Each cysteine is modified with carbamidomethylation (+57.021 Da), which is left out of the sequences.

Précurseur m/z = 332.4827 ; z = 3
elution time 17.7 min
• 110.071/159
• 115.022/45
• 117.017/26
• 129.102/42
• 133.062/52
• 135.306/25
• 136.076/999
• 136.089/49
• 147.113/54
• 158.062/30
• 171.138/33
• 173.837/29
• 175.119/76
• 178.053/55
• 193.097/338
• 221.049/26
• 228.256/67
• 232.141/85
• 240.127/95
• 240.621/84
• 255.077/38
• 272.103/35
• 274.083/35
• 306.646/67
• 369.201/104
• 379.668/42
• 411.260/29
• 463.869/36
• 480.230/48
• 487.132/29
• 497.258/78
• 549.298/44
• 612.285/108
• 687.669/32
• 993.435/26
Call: GYYDQHGR (prob. 0.99)
Share of listed intensity explained: 70% | Bond coverage: 5 of 7 | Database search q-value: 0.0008 | Measured neutral mass: 994.426 Da
Ions assigned:
m/z 110.071: immonium H
m/z 136.076: immonium Y
m/z 175.119: y1
m/z 193.097: a2
m/z 232.141: y2
m/z 240.621: y4-NH3²⁺
m/z 306.646: y5²⁺
m/z 369.201: y3
m/z 379.668: y6-NH3²⁺
m/z 480.230: y4-NH3
m/z 497.258: y4
m/z 612.285: y5

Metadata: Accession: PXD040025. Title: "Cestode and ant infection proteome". Origin (species): Temnothorax nylanderi. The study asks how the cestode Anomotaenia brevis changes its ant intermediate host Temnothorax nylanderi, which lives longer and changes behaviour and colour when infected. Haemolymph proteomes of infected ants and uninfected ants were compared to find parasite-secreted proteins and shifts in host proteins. Enzyme: trypsin. The mass spectrometer used was Q Exactive HF, with HCD as the fragmentation method.